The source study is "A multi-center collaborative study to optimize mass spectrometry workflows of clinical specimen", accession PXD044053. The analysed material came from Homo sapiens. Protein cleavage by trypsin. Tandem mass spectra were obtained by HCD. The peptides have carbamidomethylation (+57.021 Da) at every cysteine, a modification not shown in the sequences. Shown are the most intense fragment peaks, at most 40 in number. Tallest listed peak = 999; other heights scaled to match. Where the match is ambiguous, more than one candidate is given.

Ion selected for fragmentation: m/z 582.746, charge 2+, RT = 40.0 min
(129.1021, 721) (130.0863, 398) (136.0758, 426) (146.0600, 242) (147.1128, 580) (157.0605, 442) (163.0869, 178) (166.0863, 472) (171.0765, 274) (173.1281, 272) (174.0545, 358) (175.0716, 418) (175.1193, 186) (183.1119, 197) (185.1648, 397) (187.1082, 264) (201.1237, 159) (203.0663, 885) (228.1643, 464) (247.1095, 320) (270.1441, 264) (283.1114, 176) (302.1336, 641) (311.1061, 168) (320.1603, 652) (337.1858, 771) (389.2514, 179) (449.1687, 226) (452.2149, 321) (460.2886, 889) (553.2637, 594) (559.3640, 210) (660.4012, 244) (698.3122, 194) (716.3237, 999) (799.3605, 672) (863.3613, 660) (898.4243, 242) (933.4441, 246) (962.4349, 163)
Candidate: SDVM(ox)YTDW(kyn)K
ID confidence: strong
Next best: none
Molecular formula: C50H73N11O19S; Calculated mass: 1163.4805 Da; Bond coverage: 7 of 8; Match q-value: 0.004; Protein match: Alpha-1-acid glycoprotein 2 (ORM2, P19652); Residues the ladder does not order: S1-D2
Peaks accounted for: {"129.10": "y1-H2O", "130.09": "y1-NH3", "136.08": "immonium Y", "147.11": "y1", "175.07": "a2", "203.07": "b2", "247.11": "int VM(ox)", "283.11": "int M(ox)Y-CO", "302.13": "b3", "311.11": "int M(ox)Y", "320.16": "y2-NH3", "337.19": "y2", "449.17": "b4", "452.21": "y3", "553.26": "y4", "698.31": "y5-H2O", "716.32": "y5", "799.36": "y6-CH4SO", "863.36": "y6", "898.42": "y7-CH4SO", "962.43": "y7"}